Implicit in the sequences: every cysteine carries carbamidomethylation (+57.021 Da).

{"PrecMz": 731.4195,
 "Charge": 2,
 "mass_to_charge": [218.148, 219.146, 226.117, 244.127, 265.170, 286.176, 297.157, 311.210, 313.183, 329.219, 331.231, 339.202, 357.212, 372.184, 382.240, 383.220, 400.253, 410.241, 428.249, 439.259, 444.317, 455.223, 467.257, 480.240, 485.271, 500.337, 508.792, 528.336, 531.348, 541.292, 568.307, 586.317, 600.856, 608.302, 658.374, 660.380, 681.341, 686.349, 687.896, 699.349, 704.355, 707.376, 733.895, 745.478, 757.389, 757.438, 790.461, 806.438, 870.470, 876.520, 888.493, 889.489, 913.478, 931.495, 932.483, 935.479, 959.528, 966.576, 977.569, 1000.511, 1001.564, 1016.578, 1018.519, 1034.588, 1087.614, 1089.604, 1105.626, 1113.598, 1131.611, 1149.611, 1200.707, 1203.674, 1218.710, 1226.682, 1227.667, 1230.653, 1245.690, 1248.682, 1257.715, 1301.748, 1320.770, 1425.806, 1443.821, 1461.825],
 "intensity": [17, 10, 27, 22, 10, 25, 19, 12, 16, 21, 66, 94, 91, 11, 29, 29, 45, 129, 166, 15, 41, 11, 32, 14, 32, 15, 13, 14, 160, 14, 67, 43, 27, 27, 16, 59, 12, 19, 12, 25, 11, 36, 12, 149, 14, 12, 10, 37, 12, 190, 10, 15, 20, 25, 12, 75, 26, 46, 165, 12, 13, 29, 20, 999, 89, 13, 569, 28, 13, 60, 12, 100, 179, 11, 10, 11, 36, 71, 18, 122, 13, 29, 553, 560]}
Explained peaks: 218.148 [y2+ +AK]; 331.231 [y3+ +I]; 444.317 [y4+ +L]; 531.348 [y5+ +S]; 745.478 [y6+ +K[+86.0368]]; 876.520 [y7+ +M]; 977.569 [y8+ +T]; 1034.588 [y9+ +G]; 1105.626 [y10+ +A]; 1218.710 [y11+ +L]; 660.380 [y12++ +T]; 244.127 [b3+ +AAT]; 357.212 [b4+ +L]; 428.249 [b5+ +A]; 485.271 [b6+ +G]; 586.317 [b7+ +T]; 931.495 [b9+ +MK[+86.0368]]; 1018.519 [b10+ +S]; 1131.611 [b11+ +L]; 658.374 [b13++ +IA]; 1016.578 [y9-H2O+]; 508.792 [y9-H2O++]; 1087.614 [y10-H2O+]; 1200.707 [y11-H2O+]; 600.856 [y11-H2O++]; 1301.748 [y12-H2O+]; 226.117 [b3-H2O+]; 339.202 [b4-H2O+]; 410.241 [b5-H2O+]; 467.257 [b6-H2O+]; 568.307 [b7-H2O+]; 699.349 [b8-H2O+]; 913.478 [b9-H2O+]; 1000.511 [b10-H2O+]; 1113.598 [b11-H2O+]; 1226.682 [b12-H2O+]; 1227.667 [b12-NH3+]; 329.219 [a4+]; 400.253 [a5+]; 1461.825 [prec+]; 286.176 [int ATL]; 528.336 [int K[+86.0368]SLI]
Putative peptide: AATLAGTMK[+86.0368]SLIAK
Probability: 90%
Runners-up: none in contention
PTMs: hydroxyisobutyrylation on K9; Elemental formula: C64H116N16O20S; Calculated mass: 1460.8273 Da; Cleavages seen: 12 of 13; Protein match: Very long-chain specific acyl-CoA dehydrogenase, mitochondrial (Acadvl, P50544); Residues: 346-359; Taxon: Mus musculus; Observed mass: 1460.824 Da; Specificity: one end was not made by the enzyme

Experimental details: Species of origin: Mus musculus. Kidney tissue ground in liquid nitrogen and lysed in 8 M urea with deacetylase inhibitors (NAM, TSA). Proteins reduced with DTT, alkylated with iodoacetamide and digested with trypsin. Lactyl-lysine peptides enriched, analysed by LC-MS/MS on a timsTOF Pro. Sample details: material: kidney. Digestion was done with trypsin. The mass spectrometer used for acquisition was timsTOF Pro. Fragment m/z values are singly charged equivalents where a charge could be assigned, and as recorded otherwise.